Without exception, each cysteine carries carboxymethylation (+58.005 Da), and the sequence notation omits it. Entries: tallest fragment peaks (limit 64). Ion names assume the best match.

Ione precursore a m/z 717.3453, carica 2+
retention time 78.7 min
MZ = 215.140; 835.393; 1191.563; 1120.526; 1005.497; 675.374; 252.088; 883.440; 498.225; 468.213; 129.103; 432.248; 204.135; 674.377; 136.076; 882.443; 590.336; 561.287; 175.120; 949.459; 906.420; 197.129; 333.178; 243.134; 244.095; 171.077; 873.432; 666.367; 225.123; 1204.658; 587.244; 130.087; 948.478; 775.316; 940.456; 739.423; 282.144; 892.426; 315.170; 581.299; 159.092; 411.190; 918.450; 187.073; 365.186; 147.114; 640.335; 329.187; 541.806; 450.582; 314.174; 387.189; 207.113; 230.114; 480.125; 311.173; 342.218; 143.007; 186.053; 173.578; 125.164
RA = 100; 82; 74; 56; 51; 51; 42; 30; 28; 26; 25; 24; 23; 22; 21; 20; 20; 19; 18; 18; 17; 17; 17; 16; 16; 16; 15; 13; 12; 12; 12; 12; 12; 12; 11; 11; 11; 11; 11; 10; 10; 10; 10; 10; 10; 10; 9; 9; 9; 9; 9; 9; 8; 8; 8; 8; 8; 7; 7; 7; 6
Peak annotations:
mz,ion
129.103,y1-H2O
130.087,y1-NH3
147.114,y1
187.073,AD internal
204.135,y2
215.140,a2
225.123,b2-H2O
243.134,b2
244.095,ADG internal
314.174,b3
315.170,y3-H2O
333.178,y3
411.190,b4-H2O
432.248,y4
468.213,b5-H2O
561.287,y5
581.299,b6-H2O
674.377,y6
835.393,y7
948.478,y8
1005.497,y9
1120.526,y10
1191.563,y11
Peptide call: EIADGLCLEVEGK (prob. 99%)
Mods: only the fixed ones; Formula: C60H100N14O24S; Monoisotopic mass: 1432.6756 Da; Mass error: +0.3 ppm; Explained intensity: 54%; Bonds covered: 11 of 12; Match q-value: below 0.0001

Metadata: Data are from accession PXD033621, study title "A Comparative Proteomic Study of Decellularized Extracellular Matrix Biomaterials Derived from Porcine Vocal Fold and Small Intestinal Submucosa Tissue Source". The sample was taken from Sus scrofa. Recorded for this sample: material: vocal fold; treatment: decellularized. Digestion was done with trypsin. Instrument | Orbitrap Fusion.